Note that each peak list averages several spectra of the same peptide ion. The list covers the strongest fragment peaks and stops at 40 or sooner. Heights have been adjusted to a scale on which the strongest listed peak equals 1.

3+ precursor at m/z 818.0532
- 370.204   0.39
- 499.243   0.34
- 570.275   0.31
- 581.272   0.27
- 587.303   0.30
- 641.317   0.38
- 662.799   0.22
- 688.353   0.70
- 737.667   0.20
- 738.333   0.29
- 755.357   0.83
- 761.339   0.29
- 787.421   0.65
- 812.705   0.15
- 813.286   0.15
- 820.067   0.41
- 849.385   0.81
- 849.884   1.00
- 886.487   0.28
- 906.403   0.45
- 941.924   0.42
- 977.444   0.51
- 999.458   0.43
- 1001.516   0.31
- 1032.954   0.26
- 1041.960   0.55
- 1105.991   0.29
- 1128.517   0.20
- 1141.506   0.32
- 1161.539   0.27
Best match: VAAQEAANPFEYC(cam)DVVTTTTHK (99%)
Modifications: carbamidomethylation on C13
Formula: C106H162N28O37S
Theoretical neutral mass: 2451.1376 Da
Marked peaks:
b4	370.204
b5	499.243
b6	570.275
y10++	581.272
y5	587.303
b7	641.317
y11++	662.799
y6	688.353
y19+++	737.667
b8-NH3	738.333
b8	755.357
y20+++	761.339
y7	787.421
y14++	849.385
y14++ 13C	849.884
y8	886.487
y15++	906.403
y16++	941.924
y17++	977.444
y9	1001.516
y18-H2O++	1032.954
y18++	1041.960
y19++	1105.991
b11	1128.517
y20++	1141.506
y10	1161.539

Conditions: The sample was obtained from Zea mays. Fragmentation was done with CID.